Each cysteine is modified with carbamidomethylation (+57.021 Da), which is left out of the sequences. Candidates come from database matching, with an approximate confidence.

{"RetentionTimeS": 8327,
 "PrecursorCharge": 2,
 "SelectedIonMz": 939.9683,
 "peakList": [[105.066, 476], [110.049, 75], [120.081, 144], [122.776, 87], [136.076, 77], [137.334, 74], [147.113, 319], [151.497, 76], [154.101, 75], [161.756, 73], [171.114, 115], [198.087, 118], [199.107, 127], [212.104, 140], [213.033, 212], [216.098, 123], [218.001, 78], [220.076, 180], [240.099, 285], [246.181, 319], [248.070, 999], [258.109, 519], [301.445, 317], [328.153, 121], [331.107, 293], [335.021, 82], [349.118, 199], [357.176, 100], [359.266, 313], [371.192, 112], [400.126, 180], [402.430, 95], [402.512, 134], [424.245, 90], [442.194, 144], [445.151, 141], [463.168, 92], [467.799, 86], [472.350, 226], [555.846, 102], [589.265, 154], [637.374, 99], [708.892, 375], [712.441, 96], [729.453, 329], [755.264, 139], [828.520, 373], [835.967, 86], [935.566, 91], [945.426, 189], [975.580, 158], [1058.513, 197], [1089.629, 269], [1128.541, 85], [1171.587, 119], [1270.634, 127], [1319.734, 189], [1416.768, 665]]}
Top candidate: SCTNPTENFVQELLVK [99%]
Mods: only the fixed ones
Explained intensity: 67%
Order not fixed by the main ion series: S1-C2, T6-E7, Q11-E12
Identified fragments: 120.081 (immonium F) | 147.113 (y(1)) | 171.114 (PT-28 internal) | 198.087 (TN-18 internal) | 199.107 (PT internal) | 212.104 (NP internal) | 216.098 (TN internal) | 220.076 (a(2)) | 240.099 (QE-18 internal) | 246.181 (y(2)) | 248.070 (b(2)) | 258.109 (QE internal) | 328.153 (PTE internal) | 331.107 (b(3)-18) | 349.118 (b(3)) | 357.176 (VQE internal) | 359.266 (y(3)) | 371.192 (QEL internal) | 442.194 (NPTE internal) | 445.151 (b(4)-18) | 472.350 (y(4)) | 589.265 (PTENF internal) | 708.892 (y(12)(2+)) | 729.453 (y(6)) | 828.520 (y(7)) | 975.580 (y(8)) | 1089.629 (y(9)) | 1319.734 (y(11)) | 1416.768 (y(12))

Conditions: Sample species: Sus scrofa domesticus. Peptides were produced with trypsin as the protease. Instrument = Q Exactive HF; fragmentation = HCD.